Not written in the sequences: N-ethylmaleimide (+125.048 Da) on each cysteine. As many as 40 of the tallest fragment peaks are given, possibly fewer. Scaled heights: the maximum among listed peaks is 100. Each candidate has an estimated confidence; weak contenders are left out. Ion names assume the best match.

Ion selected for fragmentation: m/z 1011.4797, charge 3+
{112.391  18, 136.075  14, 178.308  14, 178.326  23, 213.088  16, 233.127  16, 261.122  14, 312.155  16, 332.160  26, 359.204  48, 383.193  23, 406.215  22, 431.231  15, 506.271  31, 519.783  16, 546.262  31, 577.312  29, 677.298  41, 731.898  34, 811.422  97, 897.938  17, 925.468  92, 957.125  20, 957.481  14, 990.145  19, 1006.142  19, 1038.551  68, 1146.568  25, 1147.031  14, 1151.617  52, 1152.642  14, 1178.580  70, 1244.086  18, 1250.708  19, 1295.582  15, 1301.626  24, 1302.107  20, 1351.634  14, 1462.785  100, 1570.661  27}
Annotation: 359.204 [y3 +PSR], 506.271 [y4 +F], 577.312 [y5 +A], 811.422 [y7 +PH], 406.215 [y7++], 925.468 [y8 +N], 1038.551 [y9 +I], 519.783 [y9++], 1151.617 [y10 +I], 1250.708 [y11 +V], 1462.785 [y13 +PD], 731.898 [y13++], 897.938 [y16++ +GM(ox)Q], 1178.580 [y21++], 1244.086 [y22++ +M], 1301.626 [y23++ +D], 957.125 [y26+++ +PAV], 261.122 [b2 +YP], 332.160 [b3 +A], 431.231 [b4 +V], 546.262 [b5 +D], 677.298 [b6 +M], 1295.582 [b12], 1570.661 [b14 +M(ox)Q], 233.127 [a2], 990.145 [precursor-CH4SO+++], 213.088 [internal PD], 312.155 [internal PDV], 383.193 [internal PAVD], 136.075 [immonium Y]
Best candidate: YPAVDMPFTESGM(ox)QPDVIINPHAFPSR
Confidence in the match: 99%
Modified residues: oxidation on M13
Elemental formula: C136H202N34O41S2
Precursor mass error: -1.2 ppm
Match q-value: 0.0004
Order taken from the database: P7-S11, M13-Q14, P15-D16, P21-H22, P25-R27

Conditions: Species listed for the study: Yarrowia lipolytica and Rhodotorula toruloides. Recorded for this sample: strain: IFO0880; material: cells; method: label-free data-dependent acquisition, Orbitrap Fusion Lumos. The sample was digested using trypsin. Fragmentation by HCD.